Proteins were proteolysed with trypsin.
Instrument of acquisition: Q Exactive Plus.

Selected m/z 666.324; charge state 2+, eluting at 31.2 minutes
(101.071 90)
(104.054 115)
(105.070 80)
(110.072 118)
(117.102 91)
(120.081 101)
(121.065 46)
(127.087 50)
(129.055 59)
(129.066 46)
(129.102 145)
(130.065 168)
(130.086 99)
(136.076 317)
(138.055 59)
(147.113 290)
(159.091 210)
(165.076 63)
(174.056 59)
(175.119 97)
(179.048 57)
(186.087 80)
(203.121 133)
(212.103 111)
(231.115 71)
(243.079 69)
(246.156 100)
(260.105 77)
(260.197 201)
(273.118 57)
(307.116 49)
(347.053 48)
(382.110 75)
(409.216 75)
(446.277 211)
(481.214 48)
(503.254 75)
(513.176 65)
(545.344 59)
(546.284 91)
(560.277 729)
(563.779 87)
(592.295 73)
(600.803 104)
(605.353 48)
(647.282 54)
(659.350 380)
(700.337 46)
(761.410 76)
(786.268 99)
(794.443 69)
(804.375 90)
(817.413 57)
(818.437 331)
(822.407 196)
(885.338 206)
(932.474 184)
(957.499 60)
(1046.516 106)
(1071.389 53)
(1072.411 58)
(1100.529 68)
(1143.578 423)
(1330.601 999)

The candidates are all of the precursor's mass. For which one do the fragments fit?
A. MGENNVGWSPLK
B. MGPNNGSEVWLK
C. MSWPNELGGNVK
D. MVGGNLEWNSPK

It's B: MGPNNGSEVWLK. Ion matches (b and y): 4 for A, 10 for B, 2 for C and 3 for D.

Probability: 99%
Ion assignments: [(104.054, "imm(M)"), (129.102, "y1-H2O"), (130.086, "y1-NH3"), (147.113, "y1"), (159.091, "imm(W)"), (260.197, "y2"), (446.277, "y3"), (545.344, "y4"), (563.779, "y10-NH3 2+"), (592.295, "y11-NH3 2+"), (600.803, "y11 2+"), (761.410, "y6"), (818.437, "y7"), (932.474, "y8"), (1046.516, "y9"), (1143.578, "y10")]